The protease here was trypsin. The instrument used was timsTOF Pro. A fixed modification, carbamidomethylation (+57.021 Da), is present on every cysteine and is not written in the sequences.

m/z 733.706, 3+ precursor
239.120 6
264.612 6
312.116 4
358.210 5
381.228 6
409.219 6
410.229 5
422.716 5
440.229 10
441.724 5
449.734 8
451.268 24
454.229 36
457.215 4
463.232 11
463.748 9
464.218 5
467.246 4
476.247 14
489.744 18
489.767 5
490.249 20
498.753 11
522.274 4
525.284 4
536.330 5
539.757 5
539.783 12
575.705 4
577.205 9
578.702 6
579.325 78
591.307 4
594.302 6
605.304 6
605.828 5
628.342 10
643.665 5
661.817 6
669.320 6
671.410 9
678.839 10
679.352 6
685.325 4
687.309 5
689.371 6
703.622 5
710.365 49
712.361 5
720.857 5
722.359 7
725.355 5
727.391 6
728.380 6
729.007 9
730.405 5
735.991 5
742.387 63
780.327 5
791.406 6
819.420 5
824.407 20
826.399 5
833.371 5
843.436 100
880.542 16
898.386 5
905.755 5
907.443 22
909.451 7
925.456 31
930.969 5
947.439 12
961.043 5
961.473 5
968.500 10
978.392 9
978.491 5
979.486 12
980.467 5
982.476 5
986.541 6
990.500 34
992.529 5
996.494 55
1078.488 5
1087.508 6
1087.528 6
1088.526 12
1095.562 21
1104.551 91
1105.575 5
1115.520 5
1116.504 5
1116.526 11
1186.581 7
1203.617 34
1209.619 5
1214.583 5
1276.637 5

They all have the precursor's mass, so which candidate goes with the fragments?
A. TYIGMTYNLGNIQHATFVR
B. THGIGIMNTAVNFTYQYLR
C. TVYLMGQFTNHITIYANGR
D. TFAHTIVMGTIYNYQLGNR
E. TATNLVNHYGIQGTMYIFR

B, THGIGIMNTAVNFTYQYLR.

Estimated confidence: 99%
Fragment assignments:
843.436  y6
1104.551  y8
579.325  b6
742.387  y5
996.494  b10
710.365  b7
454.229  b9-H2O++
990.500  y7
1203.617  y9
925.456  b9
451.268  y3
907.443  b9-H2O
1095.562  b11
824.407  b8
490.249  b10-H2O++ M+1
489.744  b10-H2O++
463.232  b9++
498.753  b10++
968.500  a10
678.839  b13++
1186.581  y9-NH3
1087.528  y8-NH3
679.352  y11-H2O++
605.304  b12++
409.219  b4
725.355  y5-NH3
978.491  b10-H2O
720.857  b14-NH3++